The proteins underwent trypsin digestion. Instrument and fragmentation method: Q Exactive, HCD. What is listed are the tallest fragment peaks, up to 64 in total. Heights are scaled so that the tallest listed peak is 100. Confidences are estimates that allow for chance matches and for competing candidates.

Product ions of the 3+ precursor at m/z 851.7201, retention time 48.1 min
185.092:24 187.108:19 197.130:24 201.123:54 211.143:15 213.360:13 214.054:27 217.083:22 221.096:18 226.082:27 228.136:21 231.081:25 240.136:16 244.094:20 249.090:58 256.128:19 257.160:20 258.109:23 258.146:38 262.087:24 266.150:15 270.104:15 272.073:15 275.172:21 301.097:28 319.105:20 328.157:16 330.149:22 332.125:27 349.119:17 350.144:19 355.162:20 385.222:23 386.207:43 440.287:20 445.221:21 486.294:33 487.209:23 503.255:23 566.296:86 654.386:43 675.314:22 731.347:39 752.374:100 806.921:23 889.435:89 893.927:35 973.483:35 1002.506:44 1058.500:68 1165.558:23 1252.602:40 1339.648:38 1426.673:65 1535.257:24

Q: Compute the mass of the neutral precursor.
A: 2552.138 Da, obtained as 3 × (m/z − 1.00728).

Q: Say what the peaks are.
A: y2 = 275.172, y4 = 566.296, y5 = 752.374, y6 = 889.435, y6 2+ = 445.221, y7 = 1002.506, y9 = 1252.602, y10 = 1339.648, y11 = 1426.673, y15 2+ = 893.927, b2 = 201.123, y2-H2O = 257.160, y2-NH3 = 258.146, y3-H2O = 385.222, y3-NH3 = 386.207, b3-H2O = 330.149, int SV = 187.108, int TM(ox)-CO = 221.096, int TM(ox)-H2O = 231.081, int TM(ox) = 249.090, int TC(cam) = 262.087, int C(cam)SA-H2O = 301.097, int C(cam)SA = 319.105, int TC(cam)S = 349.119, int HWY = 487.209

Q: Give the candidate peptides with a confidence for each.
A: VTM(ox)TC(cam)SASSSVSSSYLHWYQQK
Estimated probability: 99%

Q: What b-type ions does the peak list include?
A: b2.

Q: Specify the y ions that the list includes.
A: y2, y4, y5, y6, y7, y9, y10, y11 and y15.

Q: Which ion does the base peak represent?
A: m/z 752.374: y5, the last 5 residues (WYQQK), charge 1+.

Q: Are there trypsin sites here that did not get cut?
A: Zero.